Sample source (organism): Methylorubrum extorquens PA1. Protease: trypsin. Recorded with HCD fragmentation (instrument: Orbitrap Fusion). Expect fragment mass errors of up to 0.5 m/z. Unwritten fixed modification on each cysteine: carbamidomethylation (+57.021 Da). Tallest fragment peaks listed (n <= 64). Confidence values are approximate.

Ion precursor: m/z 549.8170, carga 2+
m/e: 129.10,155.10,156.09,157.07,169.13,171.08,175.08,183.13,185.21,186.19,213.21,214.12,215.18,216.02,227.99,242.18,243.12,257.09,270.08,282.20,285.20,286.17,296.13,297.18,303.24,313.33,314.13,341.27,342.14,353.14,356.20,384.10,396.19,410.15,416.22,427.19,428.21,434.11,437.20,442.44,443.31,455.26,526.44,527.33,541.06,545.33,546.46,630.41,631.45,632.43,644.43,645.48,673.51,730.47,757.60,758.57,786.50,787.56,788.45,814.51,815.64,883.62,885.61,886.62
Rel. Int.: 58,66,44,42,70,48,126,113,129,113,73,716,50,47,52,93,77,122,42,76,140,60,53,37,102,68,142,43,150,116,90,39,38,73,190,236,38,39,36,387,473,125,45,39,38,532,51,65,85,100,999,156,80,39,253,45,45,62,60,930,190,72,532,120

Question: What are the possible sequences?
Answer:
1. GGVAGLVELQR (prob. 99%)

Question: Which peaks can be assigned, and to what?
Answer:
m/z 175.08: y1
m/z 303.24: y2
m/z 416.22: y3
m/z 545.33: y4
m/z 644.43: y5
m/z 757.60: y6
m/z 814.51: y7
m/z 885.61: y8
m/z 443.31: y8^2
m/z 214.12: b3
m/z 285.20: b4
m/z 342.14: b5
m/z 455.26: b6
m/z 437.20: b6-H2O
m/z 257.09: a4
m/z 546.46: y4 13C
m/z 645.48: y5 13C
m/z 758.57: y6 13C
m/z 815.64: y7 13C
m/z 886.62: y8 13C

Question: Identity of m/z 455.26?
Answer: The identity of the m/z 455.26 peak is b6: the first 6 residues (GGVAGL), charge 1+.